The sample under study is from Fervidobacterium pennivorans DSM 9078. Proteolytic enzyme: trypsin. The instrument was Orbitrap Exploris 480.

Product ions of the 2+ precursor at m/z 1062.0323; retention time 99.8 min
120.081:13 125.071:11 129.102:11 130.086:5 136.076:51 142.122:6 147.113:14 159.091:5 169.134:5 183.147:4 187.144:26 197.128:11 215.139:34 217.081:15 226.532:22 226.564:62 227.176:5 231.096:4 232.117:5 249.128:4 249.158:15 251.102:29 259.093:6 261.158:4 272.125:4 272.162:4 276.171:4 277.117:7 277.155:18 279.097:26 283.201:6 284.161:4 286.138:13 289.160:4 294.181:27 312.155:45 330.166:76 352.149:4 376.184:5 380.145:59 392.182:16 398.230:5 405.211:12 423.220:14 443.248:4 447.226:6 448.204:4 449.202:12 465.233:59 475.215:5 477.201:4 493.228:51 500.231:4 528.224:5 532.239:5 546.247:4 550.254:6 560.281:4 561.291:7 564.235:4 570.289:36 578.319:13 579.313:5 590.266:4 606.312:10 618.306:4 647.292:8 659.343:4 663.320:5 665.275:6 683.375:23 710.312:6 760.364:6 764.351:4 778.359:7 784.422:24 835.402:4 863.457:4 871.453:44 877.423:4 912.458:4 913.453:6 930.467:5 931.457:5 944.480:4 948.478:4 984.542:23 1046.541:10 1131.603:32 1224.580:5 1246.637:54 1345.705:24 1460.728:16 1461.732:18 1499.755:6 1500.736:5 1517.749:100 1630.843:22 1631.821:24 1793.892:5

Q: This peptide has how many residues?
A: The peptide is 18 residues long.

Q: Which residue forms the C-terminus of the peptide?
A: Residue: lysine (K).

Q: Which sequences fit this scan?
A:
- ITDYLGDVDFLSTLFEFK (prob. 99%)

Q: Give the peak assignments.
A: 120.081 immonium F, 129.102 y1-H2O, 130.086 y1-NH3, 136.076 immonium Y, 147.113 y1, 187.144 a2, 197.128 b2-H2O, 215.139 b2, 217.081 int(TD), 251.102 int(DY-CO), 261.158 int(FL), 272.125 int(GDV), 276.171 y2-H2O, 277.117 int(FE), 277.155 y2-NH3, 279.097 int(DY), 286.138 int(LGD), 294.181 y2, 312.155 b3-H2O, 330.166 b3, 376.184 int(DFL), 380.145 int(TDY), 392.182 int(DYL), 405.211 y3-H2O, 423.220 y3, 449.202 int(DYLG), 465.233 a4, 475.215 b4-H2O, 477.201 int(DVDF), 493.228 b4, 570.289 y4, 578.319 a5, 606.312 b5, 683.375 y5, 778.359 b7, 784.422 y6, 871.453 y7, 877.423 b8, 984.542 y8, 1131.603 y9, 1246.637 y10, 1345.705 y11, 1460.728 y12, 1461.732 y12 13C, 1500.736 y13-NH3, 1517.749 y13, 1630.843 y14, 1793.892 y15

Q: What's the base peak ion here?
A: What appears at m/z 1517.749 is y13, namely the last 13 residues (GDVDFLSTLFEFK), charge 1+.

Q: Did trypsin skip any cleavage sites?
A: Zero missed sites.